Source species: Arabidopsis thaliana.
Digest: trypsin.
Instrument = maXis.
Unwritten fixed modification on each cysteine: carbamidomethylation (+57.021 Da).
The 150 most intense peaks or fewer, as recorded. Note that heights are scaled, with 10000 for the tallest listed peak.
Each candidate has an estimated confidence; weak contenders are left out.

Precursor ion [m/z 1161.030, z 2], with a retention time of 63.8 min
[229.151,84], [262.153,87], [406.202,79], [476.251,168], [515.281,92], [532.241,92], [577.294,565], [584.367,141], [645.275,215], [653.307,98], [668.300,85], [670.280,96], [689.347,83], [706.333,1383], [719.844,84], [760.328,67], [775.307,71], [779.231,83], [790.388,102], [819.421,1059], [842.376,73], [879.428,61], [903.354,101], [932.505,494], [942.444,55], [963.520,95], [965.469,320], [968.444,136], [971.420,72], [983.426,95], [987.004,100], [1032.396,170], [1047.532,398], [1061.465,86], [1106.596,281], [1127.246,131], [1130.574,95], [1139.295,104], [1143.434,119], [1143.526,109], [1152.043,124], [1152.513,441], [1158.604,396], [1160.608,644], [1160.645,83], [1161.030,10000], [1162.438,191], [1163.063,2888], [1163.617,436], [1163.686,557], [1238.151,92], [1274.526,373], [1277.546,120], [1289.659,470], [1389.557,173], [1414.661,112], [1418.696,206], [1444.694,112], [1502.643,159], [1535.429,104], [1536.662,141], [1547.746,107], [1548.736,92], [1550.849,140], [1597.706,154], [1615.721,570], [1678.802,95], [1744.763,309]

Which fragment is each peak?
262.153 (y2 +SR), 476.251 (y4 +DV), 577.294 (y5 +T), 706.333 (y6 +E), 819.421 (y7 +I), 932.505 (y8 +L), 1047.532 (y9 +D), 1289.659 (y11 +EL), 1418.696 (y12 +E), 1547.746 (y13 +E), 645.275 (b6), 903.354 (b8 +EE), 1032.396 (b9 +E), 1274.526 (b11 +EL), 1389.557 (b12 +D), 1502.643 (b13 +L), 1615.721 (b14 +I), 1744.763 (b15 +E), 1143.434 (b10-H2O), 1597.706 (b14-H2O), 1152.513 (precursor-NH3++), 1161.030 (precursor++), 1548.736 (y13 13C)

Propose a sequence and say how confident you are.
LSADEEEEEELDLIETDVSR
Assignment confidence: firm

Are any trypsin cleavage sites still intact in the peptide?
None.

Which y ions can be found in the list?
y2, y4, y5, y6, y7, y8, y9, y11, y12 and y13.

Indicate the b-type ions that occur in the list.
b6, b8, b9, b11, b12, b13, b14 and b15.